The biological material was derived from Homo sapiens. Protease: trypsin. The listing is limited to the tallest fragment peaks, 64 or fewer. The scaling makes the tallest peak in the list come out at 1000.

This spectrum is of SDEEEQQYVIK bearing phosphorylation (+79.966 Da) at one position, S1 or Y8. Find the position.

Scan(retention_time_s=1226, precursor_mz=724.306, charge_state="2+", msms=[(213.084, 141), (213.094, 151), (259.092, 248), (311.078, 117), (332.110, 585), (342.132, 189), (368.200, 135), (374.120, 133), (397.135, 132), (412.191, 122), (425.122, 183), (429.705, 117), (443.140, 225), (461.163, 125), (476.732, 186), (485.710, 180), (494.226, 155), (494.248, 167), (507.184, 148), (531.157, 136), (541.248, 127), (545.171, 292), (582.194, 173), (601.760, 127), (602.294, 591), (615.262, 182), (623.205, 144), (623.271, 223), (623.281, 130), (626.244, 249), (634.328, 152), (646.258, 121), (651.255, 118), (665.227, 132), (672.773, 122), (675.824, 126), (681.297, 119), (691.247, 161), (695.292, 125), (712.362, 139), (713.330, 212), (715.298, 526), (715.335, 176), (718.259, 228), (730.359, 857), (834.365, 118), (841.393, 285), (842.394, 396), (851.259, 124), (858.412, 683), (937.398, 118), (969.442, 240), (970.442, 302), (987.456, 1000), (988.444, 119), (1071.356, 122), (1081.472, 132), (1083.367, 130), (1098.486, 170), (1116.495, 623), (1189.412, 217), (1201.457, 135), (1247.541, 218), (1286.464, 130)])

The site that agrees with y5 at 730.359, y6 at 858.412 and y7 at 987.456 is Y8 and not S1. The modification sits at Y8, so the peptide is SDEEEQQY(ph)VIK.

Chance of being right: 0.99
Annotation:
602.294: y4
730.359: y5
858.412: y6
429.705: y6 2+
987.456: y7
494.226: y7 2+
1116.495: y8
623.271: y9 2+
332.110: b3
718.259: b6
713.330: y5-NH3
841.393: y6-NH3
969.442: y7-H2O
970.442: y7-NH3
485.710: y7-NH3 2+
1098.486: y8-H2O
443.140: b4-H2O
715.298: precursor-H2O 2+
259.092: EE internal
374.120: DEE internal